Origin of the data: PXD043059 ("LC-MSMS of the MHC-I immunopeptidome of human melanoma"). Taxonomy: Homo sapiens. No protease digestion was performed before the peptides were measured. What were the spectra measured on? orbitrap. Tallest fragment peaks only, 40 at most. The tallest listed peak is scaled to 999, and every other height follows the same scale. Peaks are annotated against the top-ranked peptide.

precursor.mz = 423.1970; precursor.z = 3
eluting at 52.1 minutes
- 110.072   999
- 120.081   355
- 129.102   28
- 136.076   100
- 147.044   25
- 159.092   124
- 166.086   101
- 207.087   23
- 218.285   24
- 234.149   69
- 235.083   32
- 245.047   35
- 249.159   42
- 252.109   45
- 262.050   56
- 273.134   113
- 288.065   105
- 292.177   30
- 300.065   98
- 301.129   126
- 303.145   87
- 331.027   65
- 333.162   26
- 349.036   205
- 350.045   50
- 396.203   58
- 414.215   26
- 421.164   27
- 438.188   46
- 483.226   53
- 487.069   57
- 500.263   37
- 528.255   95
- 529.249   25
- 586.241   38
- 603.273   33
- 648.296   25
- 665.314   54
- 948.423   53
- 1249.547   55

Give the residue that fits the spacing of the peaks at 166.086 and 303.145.
The two peaks differ by 137.059; this matches histidine (H), residue mass 137.059.

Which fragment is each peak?
110.072	immonium H
120.081	immonium F
301.129	b2
159.092	immonium W
273.134	a2
166.086	y1
136.076	immonium Y
528.255	b4
303.145	y2
396.203	b3-H2O
665.314	b5
948.423	b7-NH3
483.226	b7(2+)
438.188	int NHW
252.109	int NH
586.241	y4-NH3
500.263	a4
603.273	y4
414.215	b3
333.162	b5(2+)
648.296	b5-NH3

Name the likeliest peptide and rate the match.
  HYLNHWNHF, near certain

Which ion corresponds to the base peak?
Ion: immonium H. m/z: 110.072. Corresponds to the immonium ion of histidine.

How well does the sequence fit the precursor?
By calculation the m/z is 423.1967, which means an error of +0.7 ppm.

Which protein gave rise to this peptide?
Ketosamine-3-kinase (FN3KRP, Q9HA64), residues 284 to 292.